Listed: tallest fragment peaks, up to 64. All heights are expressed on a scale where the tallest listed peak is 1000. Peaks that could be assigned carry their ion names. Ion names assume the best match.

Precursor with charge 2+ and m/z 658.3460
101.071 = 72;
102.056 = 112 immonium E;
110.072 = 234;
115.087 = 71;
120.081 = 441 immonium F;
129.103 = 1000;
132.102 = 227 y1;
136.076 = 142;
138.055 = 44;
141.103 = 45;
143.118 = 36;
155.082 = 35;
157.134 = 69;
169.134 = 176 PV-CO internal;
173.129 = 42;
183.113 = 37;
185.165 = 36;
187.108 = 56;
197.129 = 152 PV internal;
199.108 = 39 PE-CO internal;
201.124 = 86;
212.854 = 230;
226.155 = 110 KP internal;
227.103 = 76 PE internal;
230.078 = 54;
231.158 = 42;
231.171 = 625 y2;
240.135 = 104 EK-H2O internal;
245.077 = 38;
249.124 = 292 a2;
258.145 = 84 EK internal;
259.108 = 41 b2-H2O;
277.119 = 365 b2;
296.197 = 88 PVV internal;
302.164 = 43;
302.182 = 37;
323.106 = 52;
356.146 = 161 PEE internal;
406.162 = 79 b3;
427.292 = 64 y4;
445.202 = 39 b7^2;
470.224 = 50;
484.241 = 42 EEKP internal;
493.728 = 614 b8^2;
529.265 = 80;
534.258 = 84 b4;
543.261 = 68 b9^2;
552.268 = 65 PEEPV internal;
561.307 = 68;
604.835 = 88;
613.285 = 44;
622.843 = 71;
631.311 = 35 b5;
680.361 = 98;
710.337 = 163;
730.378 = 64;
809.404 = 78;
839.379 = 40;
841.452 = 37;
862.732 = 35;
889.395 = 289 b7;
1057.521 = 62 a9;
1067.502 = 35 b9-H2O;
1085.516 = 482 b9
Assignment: FEEKPEEPVVL [very high, 99%]
Chemical formula: C61H94N12O20 | Monoisotopic mass: 1314.6707 Da | Matched intensity: 60% | Bond coverage: 8 of 10 | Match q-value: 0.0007 | Protein match: Activity-dependent neuroprotector homeobox protein (ADNP, Q9H2P0) | Residues whose order the peaks leave open: F1-E2

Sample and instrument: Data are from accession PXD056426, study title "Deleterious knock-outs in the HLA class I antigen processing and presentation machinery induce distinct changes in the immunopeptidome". Source organism: Homo sapiens. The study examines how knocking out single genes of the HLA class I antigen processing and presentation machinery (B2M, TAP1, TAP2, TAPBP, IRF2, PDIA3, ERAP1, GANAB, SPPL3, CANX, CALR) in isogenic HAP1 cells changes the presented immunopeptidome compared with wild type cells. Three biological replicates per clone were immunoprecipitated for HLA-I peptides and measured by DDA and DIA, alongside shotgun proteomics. Recorded for this sample: strain: HAP1; material: cultured cells; extract: HLA class I immunopeptides (W6/32 immunoprecipitation). Enzyme: none (no digestion step). Mass spectrometer Q Exactive HF, fragmentation HCD.